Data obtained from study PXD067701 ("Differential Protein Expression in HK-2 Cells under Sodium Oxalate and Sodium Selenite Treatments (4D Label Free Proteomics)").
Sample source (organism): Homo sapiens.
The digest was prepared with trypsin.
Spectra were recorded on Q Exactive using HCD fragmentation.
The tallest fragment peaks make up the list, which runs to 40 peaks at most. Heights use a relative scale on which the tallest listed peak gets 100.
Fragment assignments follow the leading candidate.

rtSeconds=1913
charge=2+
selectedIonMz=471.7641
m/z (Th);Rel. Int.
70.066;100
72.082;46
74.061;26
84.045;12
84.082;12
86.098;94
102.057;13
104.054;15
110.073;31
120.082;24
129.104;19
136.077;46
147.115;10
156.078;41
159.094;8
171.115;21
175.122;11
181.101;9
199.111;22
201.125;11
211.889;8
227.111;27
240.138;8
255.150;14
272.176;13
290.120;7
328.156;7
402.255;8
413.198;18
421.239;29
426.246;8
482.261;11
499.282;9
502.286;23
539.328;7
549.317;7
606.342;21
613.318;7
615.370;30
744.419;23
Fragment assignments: 175.122 (y1); 272.176 (y2); 502.286 (y4); 615.370 (y5); 744.419 (y6); 421.239 (y7++); 199.111 (b2); 328.156 (b3); 255.150 (y2-NH3); 181.101 (b2-H2O); 74.061 (a1); 171.115 (a2); 70.066 (immonium P); 72.082 (immonium V); 84.045 (immonium E-H2O); 86.098 (immonium L/I); 102.057 (immonium E); 104.054 (immonium M)
Best candidate: TPELMVPR - confident
PTMs: none
Molecular formula: C41H71N11O12S
Monoisotopic mass: 941.5004 Da
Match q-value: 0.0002
Organism: Homo sapiens
Measured neutral mass: 941.514 Da
Cleavage: one end was not made by the enzyme